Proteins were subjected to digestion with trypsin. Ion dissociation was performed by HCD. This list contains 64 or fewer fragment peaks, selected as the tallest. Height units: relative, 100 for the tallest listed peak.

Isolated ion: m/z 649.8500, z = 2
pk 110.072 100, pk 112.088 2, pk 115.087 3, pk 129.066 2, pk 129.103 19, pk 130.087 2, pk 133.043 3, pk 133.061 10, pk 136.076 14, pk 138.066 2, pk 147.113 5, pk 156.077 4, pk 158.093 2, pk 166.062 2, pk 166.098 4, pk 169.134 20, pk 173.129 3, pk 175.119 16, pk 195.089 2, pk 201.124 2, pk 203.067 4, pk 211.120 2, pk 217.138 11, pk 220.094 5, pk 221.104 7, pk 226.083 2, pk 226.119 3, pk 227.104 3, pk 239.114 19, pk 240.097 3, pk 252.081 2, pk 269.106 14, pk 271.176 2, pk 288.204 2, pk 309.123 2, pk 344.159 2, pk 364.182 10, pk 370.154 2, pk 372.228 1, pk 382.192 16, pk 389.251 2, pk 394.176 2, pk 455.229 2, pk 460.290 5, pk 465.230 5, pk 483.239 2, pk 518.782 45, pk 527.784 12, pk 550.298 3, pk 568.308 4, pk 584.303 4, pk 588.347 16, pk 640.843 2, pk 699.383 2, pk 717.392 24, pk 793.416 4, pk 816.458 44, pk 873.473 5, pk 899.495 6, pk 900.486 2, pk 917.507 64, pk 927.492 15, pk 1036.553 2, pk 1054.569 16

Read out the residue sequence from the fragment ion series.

Converting the precursor at m/z 649.8500 (2+) to neutral mass gives 1297.685 Da.

For the y series, read from the C-terminus and start from water plus a proton (19.018):
y1 175.119: +156.101 = R
y2 288.204: +113.085 = L/I
y3 389.251: +101.047 = T
y4 460.290: +71.039 = A
y5 588.347: +128.057 = Q
y6 717.392: +129.045 = E
y7 816.458: +99.066 = V
y8 917.507: +101.049 = T
y9 1054.569: +137.062 = H
Remainder from the last y ion to MH+: 244.12 = a gap consistent with F + P, or L/I + M

b series read N-terminus first; origin at a proton (1.007):
b? 382.192: +381.185 = a gap that this step does not resolve
b? 483.239: +101.047 = T

These steps get as far as (244.12 Da)HTVEQATLR, leaving the gaps open. L = Leu or Ile.

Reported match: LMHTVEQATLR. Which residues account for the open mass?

Gap 244.12 -> LM (244.125)
Whole peptide: calculated 1297.681 Da, measured 1297.685.

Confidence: high, 99%
Fragment matches: 110.072 [imm. H], 112.088 [imm. R-NH3], 158.093 [y1-NH3], 173.129 [int. TV-CO], 175.119 [y1], 201.124 [int. TV], 211.120 [int. HT-CO], 217.138 [a2], 221.104 [int. HT-H2O], 239.114 [int. HT], 269.106 [int. MH], 271.176 [y2-NH3], 288.204 [y2], 364.182 [b3-H2O], 370.154 [int. MHT], 372.228 [y3-NH3], 382.192 [b3], 389.251 [y3], 460.290 [y4], 465.230 [b4-H2O], 483.239 [b4], 518.782 [y9-H2O²⁺], 527.784 [y9²⁺], 584.303 [y10-H2O²⁺], 588.347 [y5], 640.843 [parent-H2O²⁺], 699.383 [y6-H2O], 717.392 [y6], 816.458 [y7], 899.495 [y8-H2O], 900.486 [y8-NH3], 917.507 [y8], 1036.553 [y9-H2O], 1054.569 [y9]